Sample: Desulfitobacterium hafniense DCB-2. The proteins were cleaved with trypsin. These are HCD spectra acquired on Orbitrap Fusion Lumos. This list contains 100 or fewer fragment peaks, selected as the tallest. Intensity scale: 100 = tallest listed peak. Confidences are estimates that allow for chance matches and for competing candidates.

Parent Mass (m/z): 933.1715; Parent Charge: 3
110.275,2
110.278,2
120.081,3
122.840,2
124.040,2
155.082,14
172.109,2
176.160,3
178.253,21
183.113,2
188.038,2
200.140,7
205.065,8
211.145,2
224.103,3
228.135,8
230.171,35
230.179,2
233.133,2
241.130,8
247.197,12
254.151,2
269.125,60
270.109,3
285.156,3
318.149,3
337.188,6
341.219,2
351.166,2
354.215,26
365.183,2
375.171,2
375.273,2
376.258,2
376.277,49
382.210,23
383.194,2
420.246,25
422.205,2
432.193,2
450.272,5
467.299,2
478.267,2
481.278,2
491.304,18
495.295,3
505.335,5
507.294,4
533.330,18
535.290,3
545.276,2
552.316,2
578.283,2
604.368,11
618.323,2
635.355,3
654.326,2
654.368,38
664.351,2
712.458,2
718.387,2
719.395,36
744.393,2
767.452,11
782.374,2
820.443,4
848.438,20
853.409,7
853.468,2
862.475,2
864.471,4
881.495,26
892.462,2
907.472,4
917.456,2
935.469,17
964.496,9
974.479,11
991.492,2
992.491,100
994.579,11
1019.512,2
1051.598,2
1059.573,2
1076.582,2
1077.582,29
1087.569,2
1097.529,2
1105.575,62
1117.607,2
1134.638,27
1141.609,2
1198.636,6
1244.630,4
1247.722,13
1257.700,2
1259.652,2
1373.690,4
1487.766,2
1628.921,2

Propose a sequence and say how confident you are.
[+229.1629]-W[+3.9949]IADESGIPGNIIGM[+15.9949]INIYDK[+229.1629]
Certainty: fairly confident, 90%
Next best: none

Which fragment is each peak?
376.277 (y(1)); 491.304 (y(2)); 654.368 (y(3)); 767.452 (y(4)); 881.495 (y(5)); 994.579 (y(6)); 1141.609 (y(7)); 1198.636 (y(8)); 420.246 (b(1)); 533.330 (b(2)); 604.368 (b(3)); 719.395 (b(4)); 848.438 (b(5)); 935.469 (b(6)); 992.491 (b(7)); 1105.575 (b(8)); 1259.652 (b(10)); 1373.690 (b(11)); 864.471 (y(5)-NH3); 1134.638 (y(8)-CH4SO); 1247.722 (y(9)-CH4SO); 1628.921 (y(13)-CH4SO); 917.456 (b(6)-H2O); 974.479 (b(7)-H2O); 1087.569 (b(8)-H2O); 505.335 (a(2)); 820.443 (a(5)); 907.472 (a(6)); 964.496 (a(7)); 1077.582 (a(8)); 155.082 (internal PG); 200.140 (internal NI-CO); 205.065 (internal GM[+15.9949]); 211.145 (internal IP); 228.135 (internal NI); 269.125 (internal PGN); 285.156 (internal GNI); 318.149 (internal IGM[+15.9949]); 341.219 (internal NII); 375.171 (internal M[+15.9949]IN); 382.210 (internal IPGN); 432.193 (internal GM[+15.9949]IN); 495.295 (internal PGNII); 552.316 (internal PGNIIG); 230.171 (cleaved tag)